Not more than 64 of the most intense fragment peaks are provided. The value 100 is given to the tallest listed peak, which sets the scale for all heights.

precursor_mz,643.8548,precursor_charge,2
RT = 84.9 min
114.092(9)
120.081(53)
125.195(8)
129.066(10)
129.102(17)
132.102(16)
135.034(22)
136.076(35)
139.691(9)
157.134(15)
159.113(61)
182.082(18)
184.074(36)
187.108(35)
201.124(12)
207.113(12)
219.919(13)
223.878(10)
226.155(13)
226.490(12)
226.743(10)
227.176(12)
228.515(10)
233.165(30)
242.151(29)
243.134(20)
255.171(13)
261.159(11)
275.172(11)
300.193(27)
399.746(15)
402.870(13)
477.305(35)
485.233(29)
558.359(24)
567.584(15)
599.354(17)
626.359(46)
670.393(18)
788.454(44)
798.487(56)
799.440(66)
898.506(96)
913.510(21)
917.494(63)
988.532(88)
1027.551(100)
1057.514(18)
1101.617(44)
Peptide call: KPYPIAEVEQL - strong; else KPPYIAEVEQL - very weak
Modifications: none
Calculated mass: 1285.6918 Da
Error: +2.5 ppm
Share of listed intensity explained: 30%
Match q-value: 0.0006
Source protein: Lon protease homolog 2, peroxisomal (LONP2, Q86WA8)
Protein positions: 117-127
Species: Homo sapiens
Precursor neutral mass: 1285.695 Da
Ion assignments for the leading candidate: 1027.55 -> b9, 898.51 -> b8, 799.44 -> b7, 136.08 -> imm(Y), 242.15 -> y2-H2O, 243.13 -> y2-NH3, 670.39 -> b6, 599.35 -> b5, 132.10 -> y1, 226.16 -> b2, 114.09 -> y1-H2O
Probable co-eluting peptide: SVLAETEGILQK (2+, m/z 644.36): 187.11 -> b2, 275.17 -> y2, 300.19 -> b3, 558.36 -> y5, 788.45 -> y7, 917.49 -> y8, 988.53 -> y9, 1101.62 -> y10

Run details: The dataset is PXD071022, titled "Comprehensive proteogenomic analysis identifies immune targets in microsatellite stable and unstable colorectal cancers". The origin of the sample is Homo sapiens. Recorded for this sample: material: primary tumor tissue (colon); clinical group: gastrointestinal stromal tumor; extract: HLA class I peptides (W6/32 immunoprecipitation). Digestion: none; peptides measured without protease treatment. For these measurements the instrument was Orbitrap Ascend.